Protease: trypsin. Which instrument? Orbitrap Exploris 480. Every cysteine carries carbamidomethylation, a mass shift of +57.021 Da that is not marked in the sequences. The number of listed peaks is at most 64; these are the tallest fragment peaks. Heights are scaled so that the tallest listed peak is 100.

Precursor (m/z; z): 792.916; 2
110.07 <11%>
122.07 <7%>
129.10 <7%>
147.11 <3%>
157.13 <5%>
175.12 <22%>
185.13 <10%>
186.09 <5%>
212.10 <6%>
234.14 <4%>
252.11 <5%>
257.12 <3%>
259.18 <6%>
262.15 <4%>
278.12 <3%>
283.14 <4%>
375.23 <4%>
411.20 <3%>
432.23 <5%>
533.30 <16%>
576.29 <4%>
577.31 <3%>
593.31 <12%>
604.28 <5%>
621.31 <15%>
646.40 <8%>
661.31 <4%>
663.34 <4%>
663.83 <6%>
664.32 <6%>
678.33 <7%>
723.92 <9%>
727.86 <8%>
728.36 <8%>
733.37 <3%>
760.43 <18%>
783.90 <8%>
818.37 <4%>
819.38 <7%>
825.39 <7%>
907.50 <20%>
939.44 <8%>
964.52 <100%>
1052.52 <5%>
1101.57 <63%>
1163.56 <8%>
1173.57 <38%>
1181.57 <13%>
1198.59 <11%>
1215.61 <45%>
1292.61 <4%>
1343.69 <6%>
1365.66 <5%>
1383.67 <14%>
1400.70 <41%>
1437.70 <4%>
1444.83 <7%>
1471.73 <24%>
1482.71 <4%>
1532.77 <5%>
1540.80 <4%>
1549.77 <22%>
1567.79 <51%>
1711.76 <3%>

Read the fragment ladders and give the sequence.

In neutral form, the 2+ precursor at m/z 792.916 has a mass of 1583.817 Da.

y ions read from the C-terminal end; the starting point is water plus a proton (19.018):
y1 175.12: +156.10 = R
y3 375.23: +200.11 = possibly L/I + S, or T + V (order not shown)
y5 533.30: +158.07 = possibly A + S, or G + T (order not shown)
y7 760.43: +227.13 = possibly A + R, or L/I + N, or Q + V (order not shown)
y8 907.50: +147.07 = F
y9 964.52: +57.02 = G
y10 1101.57: +137.05 = H
y11 1215.61: +114.04 = N
y12 1343.69: +128.08 = Q
y13 1400.70: +57.01 = G
y14 1471.73: +71.03 = A
What remains between the final y ion and the whole peptide (MH+)? 113.09 = L/I

The b ladder begins at 1.007 (a proton) and is read from the N-terminus:
b2 185.13: +184.12 = possibly A + L/I (order not shown)
b(n) 621.31: +436.18 = an open gap
b(n) 678.33: +57.02 = G
b(n) 825.39: +147.06 = F
b(n) 939.44: +114.05 = N
b(n) 1052.52: +113.08 = L/I

Sequence with mass gaps: LAGQNHGFNL<158.07><200.11>R. Leu and Ile weigh the same, so both are written L.

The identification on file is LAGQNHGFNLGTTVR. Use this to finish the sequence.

- GT: calculated 158.069, observed 158.07
- TV: calculated 200.116, observed 200.11
Whole peptide: calculated 1583.817 Da, measured 1583.817.

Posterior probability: 99%
What each peak is: 110.07 [imm H]; 157.13 [a2]; 175.12 [y1]; 185.13 [b2]; 186.09 [internal-GQ]; 252.11 [internal-NH]; 257.12 [internal-AGQ]; 375.23 [y3]; 533.30 [y5]; 593.31 [a6]; 604.28 [b6-NH3]; 621.31 [b6]; 661.31 [b7-NH3]; 663.34 [y12-H2O++]; 663.83 [y12-NH3++]; 678.33 [b7]; 727.86 [y14-NH3++]; 728.36 [y14-NH3++ isotope]; 760.43 [y7]; 783.90 [parent-H2O++]; 825.39 [b8]; 907.50 [y8]; 939.44 [b9]; 964.52 [y9]; 1052.52 [b10]; 1101.57 [y10]; 1198.59 [y11-NH3]; 1215.61 [y11]; 1343.69 [y12]; 1383.67 [y13-NH3]; 1400.70 [y13]; 1471.73 [y14]